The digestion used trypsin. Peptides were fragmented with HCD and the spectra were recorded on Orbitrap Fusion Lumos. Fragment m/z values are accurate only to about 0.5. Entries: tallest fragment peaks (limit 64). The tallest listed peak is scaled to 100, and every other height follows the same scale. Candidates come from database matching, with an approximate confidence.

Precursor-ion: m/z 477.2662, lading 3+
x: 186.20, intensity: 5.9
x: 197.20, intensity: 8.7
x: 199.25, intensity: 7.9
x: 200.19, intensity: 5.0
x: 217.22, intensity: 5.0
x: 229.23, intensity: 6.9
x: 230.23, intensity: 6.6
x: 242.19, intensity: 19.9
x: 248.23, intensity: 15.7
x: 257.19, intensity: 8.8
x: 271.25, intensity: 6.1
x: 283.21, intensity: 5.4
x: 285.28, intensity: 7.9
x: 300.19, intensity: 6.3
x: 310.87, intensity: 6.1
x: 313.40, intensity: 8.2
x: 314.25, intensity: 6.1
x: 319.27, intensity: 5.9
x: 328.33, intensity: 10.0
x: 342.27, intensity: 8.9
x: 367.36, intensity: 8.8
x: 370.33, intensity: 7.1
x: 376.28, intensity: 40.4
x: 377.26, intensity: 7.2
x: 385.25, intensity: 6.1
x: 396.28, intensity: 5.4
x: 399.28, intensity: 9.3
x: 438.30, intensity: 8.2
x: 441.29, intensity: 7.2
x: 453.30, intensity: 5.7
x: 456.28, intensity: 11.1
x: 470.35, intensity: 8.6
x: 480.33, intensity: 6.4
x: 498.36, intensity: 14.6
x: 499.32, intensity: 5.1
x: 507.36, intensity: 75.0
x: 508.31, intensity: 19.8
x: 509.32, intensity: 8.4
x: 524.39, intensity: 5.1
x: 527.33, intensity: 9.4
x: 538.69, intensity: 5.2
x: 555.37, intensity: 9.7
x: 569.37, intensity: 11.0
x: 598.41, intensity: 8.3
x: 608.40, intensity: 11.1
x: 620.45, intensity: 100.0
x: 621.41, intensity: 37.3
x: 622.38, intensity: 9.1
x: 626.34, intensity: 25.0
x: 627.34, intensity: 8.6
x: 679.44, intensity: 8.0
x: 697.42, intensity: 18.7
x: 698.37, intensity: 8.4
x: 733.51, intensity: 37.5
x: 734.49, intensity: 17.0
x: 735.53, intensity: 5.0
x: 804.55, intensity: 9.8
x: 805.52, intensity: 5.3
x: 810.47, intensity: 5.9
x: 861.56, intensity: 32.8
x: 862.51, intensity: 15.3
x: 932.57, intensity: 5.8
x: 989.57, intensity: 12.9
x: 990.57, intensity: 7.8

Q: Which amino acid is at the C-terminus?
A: K = lysine.

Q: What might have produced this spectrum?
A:
* AAVAGAGAGAIIMGATK 99%

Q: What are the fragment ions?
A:
248.23,y(2) +TK
319.27,y(3) +A
376.28,y(4) +G
507.36,y(5) +M
620.45,y(6) +I
310.87,y(6)^2
733.51,y(7) +I
367.36,y(7)^2
804.55,y(8) +A
861.56,y(9) +G
932.57,y(10) +A
989.57,y(11) +G
242.19,b(3) +AAV
370.33,b(5) +AG
441.29,b(6) +A
498.36,b(7) +G
569.37,b(8) +A
626.34,b(9) +G
697.42,b(10) +A
810.47,b(11) +I
480.33,b(7)-H2O
608.40,b(9)-H2O
679.44,b(10)-H2O
453.30,b(12)-H2O^2
342.27,a(5)
470.35,a(7)
377.26,y(4) M+1
499.32,b(7) M+1
508.31,y(5) M+1
621.41,y(6) M+1
627.34,b(9) M+1
698.37,b(10) M+1
734.49,y(7) M+1
805.52,y(8) M+1
862.51,y(9) M+1
990.57,y(11) M+1

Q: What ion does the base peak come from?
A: m/z 620.45 is y(6): the last 6 residues (IMGATK), charge 1+.

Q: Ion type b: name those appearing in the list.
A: b3, b5, b6, b7, b8, b9, b10 and b11.

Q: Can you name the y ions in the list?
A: y2, y3, y4, y5, y6, y7, y8, y9, y10 and y11.